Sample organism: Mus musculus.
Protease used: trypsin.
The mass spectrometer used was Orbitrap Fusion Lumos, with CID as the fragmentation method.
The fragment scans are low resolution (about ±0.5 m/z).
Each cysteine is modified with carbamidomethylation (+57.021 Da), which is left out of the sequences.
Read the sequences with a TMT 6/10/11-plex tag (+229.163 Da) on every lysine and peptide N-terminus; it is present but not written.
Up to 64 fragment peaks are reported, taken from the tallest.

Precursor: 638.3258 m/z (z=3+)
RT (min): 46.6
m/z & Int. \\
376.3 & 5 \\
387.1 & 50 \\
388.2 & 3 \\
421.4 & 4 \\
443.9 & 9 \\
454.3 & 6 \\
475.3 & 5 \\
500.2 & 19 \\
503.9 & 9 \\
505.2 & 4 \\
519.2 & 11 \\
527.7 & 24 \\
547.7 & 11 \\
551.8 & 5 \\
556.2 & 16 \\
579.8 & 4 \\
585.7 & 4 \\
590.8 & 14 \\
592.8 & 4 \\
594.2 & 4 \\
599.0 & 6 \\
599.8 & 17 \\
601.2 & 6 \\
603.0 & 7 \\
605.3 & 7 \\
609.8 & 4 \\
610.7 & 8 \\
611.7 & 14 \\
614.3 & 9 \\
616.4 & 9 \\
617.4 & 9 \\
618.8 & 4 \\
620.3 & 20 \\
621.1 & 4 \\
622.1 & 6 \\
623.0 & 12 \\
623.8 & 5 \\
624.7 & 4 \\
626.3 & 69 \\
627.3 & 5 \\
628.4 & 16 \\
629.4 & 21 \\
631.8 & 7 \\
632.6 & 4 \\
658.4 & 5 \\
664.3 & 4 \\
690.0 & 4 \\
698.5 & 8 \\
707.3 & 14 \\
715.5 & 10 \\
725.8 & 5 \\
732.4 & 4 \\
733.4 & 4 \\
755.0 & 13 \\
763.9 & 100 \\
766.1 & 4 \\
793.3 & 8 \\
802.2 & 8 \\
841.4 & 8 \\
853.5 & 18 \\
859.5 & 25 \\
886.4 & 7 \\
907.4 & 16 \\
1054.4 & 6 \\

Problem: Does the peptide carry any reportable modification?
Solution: No, there is none to report.

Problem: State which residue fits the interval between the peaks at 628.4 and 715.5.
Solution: The spacing of 87.1 matches serine (S), whose residue mass is 87.0.

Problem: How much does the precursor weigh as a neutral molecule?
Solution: Mass (neutral) 1911.956 Da, computed as (m/z − 1.00728) × 3.

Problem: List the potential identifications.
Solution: ISSFENFGSSQLPDR, 0.99

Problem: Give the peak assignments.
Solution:
  387.1 y3+
  388.2 y3+ isotope
  500.2 y4+
  503.9 y9++
  527.7 b7++
  556.2 b8++
  590.8 b9-H2O++
  599.8 b9++
  628.4 y5+
  664.3 b4+
  707.3 b11++
  715.5 y6+
  755.0 b12-H2O++
  763.9 b12++
  793.3 b5+
  859.5 y8+
  907.4 b6+
  1054.4 b7+

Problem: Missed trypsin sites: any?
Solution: It has none.